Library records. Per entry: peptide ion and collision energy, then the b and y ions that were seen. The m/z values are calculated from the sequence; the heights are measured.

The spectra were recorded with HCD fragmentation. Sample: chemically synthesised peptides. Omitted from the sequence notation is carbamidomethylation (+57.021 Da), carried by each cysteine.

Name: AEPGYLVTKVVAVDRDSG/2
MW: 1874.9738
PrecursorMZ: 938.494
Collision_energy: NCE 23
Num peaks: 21
201.087 2 b(2)
434.199 3 y(4)
518.225 4 b(5)
549.226 2 y(5)
631.309 2 b(6)
679.886 2 y(13) 2+
730.377 4 b(7)
761.417 2 y(14) 2+
818.400 6 y(8)
838.454 100 y(16) 2+
857.462 9 b(16) 2+
900.978 2 b(17) 2+
917.469 5 y(9)
959.520 3 b(9)
1045.564 4 y(10)
1058.588 3 b(10)
1146.611 9 y(11)
1228.694 2 b(12)
1245.680 8 y(12)
1358.764 3 y(13)
1442.789 3 b(14)

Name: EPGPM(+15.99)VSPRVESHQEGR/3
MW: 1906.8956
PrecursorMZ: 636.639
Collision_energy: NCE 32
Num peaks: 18
175.119 2 y(1)
181.095 9 y(3) 2+
232.140 8 y(2)
313.654 3 y(5) 2+
357.170 7 y(6) 2+
361.183 2 y(3)
489.242 8 y(4)
597.802 40 y(10) 2+
598.292 23 b(11) 2+
626.300 5 y(5)
641.318 100 y(11) 2+
641.808 68 b(12) 2+
690.853 67 y(12) 2+
713.333 7 y(6)
764.370 20 y(13) 2+
812.897 8 y(14) 2+
841.407 37 y(15) 2+
889.934 1 y(16) 2+

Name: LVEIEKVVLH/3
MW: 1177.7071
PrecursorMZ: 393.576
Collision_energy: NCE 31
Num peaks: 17
156.077 100 y(1)
213.160 7 b(2)
269.161 25 y(2)
298.200 3 y(5) 2+
342.202 5 b(3)
362.721 3 y(6) 2+
368.229 9 y(3)
419.263 9 y(7) 2+
467.298 10 y(4)
483.785 11 y(8) 2+
533.319 10 y(9) 2+
595.393 9 y(5)
724.435 12 y(6)
811.492 2 b(7)
837.519 6 y(7)
910.561 2 b(8)
966.562 1 y(8)

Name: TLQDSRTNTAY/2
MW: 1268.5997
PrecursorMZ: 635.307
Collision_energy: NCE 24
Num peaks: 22
182.081 33 y(1)
215.139 52 b(2)
253.118 29 y(2)
343.198 14 b(3)
354.166 6 y(3)
458.225 8 b(4)
458.728 7 b(8) 2+
468.209 2 y(4)
509.252 61 b(9) 2+
528.241 76 y(9) 2+
544.770 86 b(10) 2+
569.257 2 y(5)
584.783 8 y(10) 2+
701.358 8 b(6)
725.358 5 y(6)
802.405 6 b(7)
812.390 17 y(7)
916.448 16 b(8)
927.417 51 y(8)
1017.496 34 b(9)
1055.475 100 y(9)
1088.533 32 b(10)

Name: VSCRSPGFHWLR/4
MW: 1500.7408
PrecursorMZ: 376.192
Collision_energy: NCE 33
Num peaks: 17
175.119 39 y(1)
187.108 3 b(2)
288.203 25 y(2)
306.174 46 y(4) 2+
379.708 4 y(5) 2+
408.219 3 y(6) 2+
439.221 5 y(10) 3+
456.746 6 y(7) 2+
468.231 33 y(11) 3+
474.282 100 y(3)
500.262 3 y(8) 2+
578.312 2 y(9) 2+
611.341 36 y(4)
658.327 4 y(10) 2+
758.410 5 y(5)
815.431 8 y(6)
912.484 2 y(7)

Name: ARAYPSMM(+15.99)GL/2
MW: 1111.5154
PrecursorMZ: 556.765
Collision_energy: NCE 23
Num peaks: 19
132.102 9 y(1)
189.123 51 y(2)
228.146 3 b(2)
299.183 3 b(3)
336.159 49 y(3)
389.189 12 b(7) 2+
462.246 85 b(4)
462.707 68 b(8) 2+
467.199 10 y(4)
491.218 36 b(9) 2+
554.231 4 y(5)
559.299 8 b(5)
646.331 23 b(6)
651.284 62 y(6)
777.371 100 b(7)
814.347 2 y(7)
885.384 2 y(8)
924.407 70 b(8)
981.428 27 b(9)

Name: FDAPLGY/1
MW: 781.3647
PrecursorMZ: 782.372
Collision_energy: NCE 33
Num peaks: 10
182.081 8 y(1)
239.103 9 y(2)
263.103 27 b(2)
334.140 28 b(3)
352.187 17 y(3)
431.193 20 b(4)
449.239 100 y(4)
520.277 19 y(5)
544.277 5 b(5)
601.298 5 b(6)

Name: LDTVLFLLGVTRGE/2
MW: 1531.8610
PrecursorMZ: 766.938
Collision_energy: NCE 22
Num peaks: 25
205.082 4 y(2)
229.118 5 b(2)
330.166 13 b(3)
361.183 13 y(3)
429.234 20 b(4)
462.231 25 y(4)
542.318 17 b(5)
561.299 19 y(5)
602.358 2 y(11) 2+
618.321 100 y(6)
664.900 3 b(12) 2+
689.387 18 b(6)
693.411 2 b(13) 2+
731.405 40 y(7)
802.471 22 b(7)
844.489 27 y(8)
915.555 13 b(8)
972.576 5 b(9)
991.557 35 y(9)
1071.645 3 b(10)
1104.641 19 y(10)
1172.693 2 b(11)
1203.710 2 y(11)
1304.757 2 y(12)
1328.794 2 b(12)

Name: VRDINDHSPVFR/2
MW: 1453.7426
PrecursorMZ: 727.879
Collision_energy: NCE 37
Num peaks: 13
175.119 69 y(1)
256.177 9 b(2)
322.187 9 y(2)
371.204 25 b(3)
469.228 19 b(8) 2+
517.754 20 b(9) 2+
518.309 20 y(4)
605.341 14 y(5)
713.358 96 b(6)
742.399 100 y(6)
857.426 12 y(7)
1084.553 14 y(9)
1199.580 15 y(10)

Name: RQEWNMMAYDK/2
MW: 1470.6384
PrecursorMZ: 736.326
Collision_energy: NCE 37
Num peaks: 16
147.113 65 y(1)
262.140 89 y(2)
285.167 4 b(2)
357.670 12 b(5) 2+
414.210 24 b(3)
423.190 8 b(6) 2+
425.203 30 y(3)
496.240 21 y(4)
600.289 7 b(4)
627.281 6 y(5)
714.332 85 b(5)
845.372 100 b(6)
976.413 36 b(7)
1047.450 55 b(8)
1210.513 5 b(9)
1325.540 20 b(10)

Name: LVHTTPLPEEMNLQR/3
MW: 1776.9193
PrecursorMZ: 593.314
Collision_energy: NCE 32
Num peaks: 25
175.119 20 y(1)
265.656 5 y(4) 2+
276.661 2 b(5) 2+
303.178 38 y(2)
325.187 24 b(6) 2+
331.176 1 y(5) 2+
350.219 31 b(3)
381.729 2 b(7) 2+
416.262 21 y(3)
430.255 4 b(8) 2+
451.266 14 b(4)
494.777 2 b(9) 2+
508.745 91 y(8) 2+
530.305 50 y(4)
552.314 49 b(5)
559.298 1 b(10) 2+
565.287 2 y(9) 2+
649.367 10 b(6)
661.345 58 y(5)
762.451 65 b(7)
790.388 91 y(6)
919.430 63 y(7)
988.546 7 b(9)
1016.483 100 y(8)
1117.589 10 b(10)

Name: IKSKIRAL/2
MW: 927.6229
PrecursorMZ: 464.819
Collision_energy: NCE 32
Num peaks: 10
242.186 6 b(2)
329.218 2 b(3)
344.229 2 y(6) 2+
359.240 3 y(3)
399.271 4 b(7) 2+
408.277 27 y(7) 2+
472.324 7 y(4)
600.419 11 y(5)
687.451 100 y(6)
815.546 11 y(7)